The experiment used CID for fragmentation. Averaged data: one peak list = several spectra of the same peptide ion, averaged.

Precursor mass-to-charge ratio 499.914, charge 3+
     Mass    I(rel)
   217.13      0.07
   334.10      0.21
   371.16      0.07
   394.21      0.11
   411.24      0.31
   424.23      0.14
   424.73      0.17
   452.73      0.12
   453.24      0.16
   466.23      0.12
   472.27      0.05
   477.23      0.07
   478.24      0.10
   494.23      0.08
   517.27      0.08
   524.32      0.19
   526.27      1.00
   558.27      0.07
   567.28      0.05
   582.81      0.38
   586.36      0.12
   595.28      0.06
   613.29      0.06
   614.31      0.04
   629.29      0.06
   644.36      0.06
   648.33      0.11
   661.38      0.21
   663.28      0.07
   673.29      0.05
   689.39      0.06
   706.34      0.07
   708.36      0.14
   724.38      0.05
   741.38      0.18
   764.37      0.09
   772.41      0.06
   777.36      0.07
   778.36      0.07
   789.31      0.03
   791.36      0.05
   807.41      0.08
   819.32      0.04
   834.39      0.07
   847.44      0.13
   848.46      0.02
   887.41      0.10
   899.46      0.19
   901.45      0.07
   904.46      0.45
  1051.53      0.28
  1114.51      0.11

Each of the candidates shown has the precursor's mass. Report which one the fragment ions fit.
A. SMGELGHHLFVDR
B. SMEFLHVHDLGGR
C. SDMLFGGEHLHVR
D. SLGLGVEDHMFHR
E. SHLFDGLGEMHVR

The answer is SDMLFGGEHLHVR, option C.

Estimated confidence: 0.99
Labelled peaks: 411.24 y3 +HVR; 524.32 y4 +L; 661.38 y5 +H; 847.44 y7 +GE; 424.23 y7++; 904.46 y8 +G; 452.73 y8++; 1051.53 y9 +F; 526.27 y9++; 582.81 y10++ +L; 648.33 y11++ +M; 334.10 b3 +SDM; 394.21 y3-NH3; 644.36 y5-NH3; 772.41 y6-H2O; 517.27 y9-H2O++; 819.32 b8-H2O; 494.23 parent-NH3+++